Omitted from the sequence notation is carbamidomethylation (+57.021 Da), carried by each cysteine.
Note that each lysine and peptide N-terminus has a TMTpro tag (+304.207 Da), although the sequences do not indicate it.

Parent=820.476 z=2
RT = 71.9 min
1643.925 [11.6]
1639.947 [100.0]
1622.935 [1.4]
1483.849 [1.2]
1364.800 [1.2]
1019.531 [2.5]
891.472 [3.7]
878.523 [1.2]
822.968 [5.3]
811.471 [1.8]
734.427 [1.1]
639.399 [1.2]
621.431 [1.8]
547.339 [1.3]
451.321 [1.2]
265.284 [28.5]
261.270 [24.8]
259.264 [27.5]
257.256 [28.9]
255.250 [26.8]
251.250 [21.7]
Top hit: IESQEQVAK (prob. 0.90)
Modifications: only the fixed ones | Theoretical neutral mass: 1638.9438 Da | Intensity explained: 39% | Backbone bonds with an ion: 5 of 8 | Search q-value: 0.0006 | Order taken from the database: I1-E2, S3-Q4, V7-A8
Fragment ions: [(451.32, "y1"), (547.34, "b2"), (621.43, "y3"), (811.47, "p-H2O++"), (878.52, "y5"), (891.47, "b5"), (1019.53, "b6"), (1639.95, "p")]

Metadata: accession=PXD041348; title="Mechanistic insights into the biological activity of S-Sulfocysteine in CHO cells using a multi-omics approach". Sample organism: Cricetulus griseus. Sample conditions: run type: fraction series; strain: CHO-K1 GS; material: cells; extract: tryptic peptides, high pH reversed-phase fraction; fraction: fraction 2. Protein digestion was performed with trypsin. Acquisition instrument: timsTOF Pro.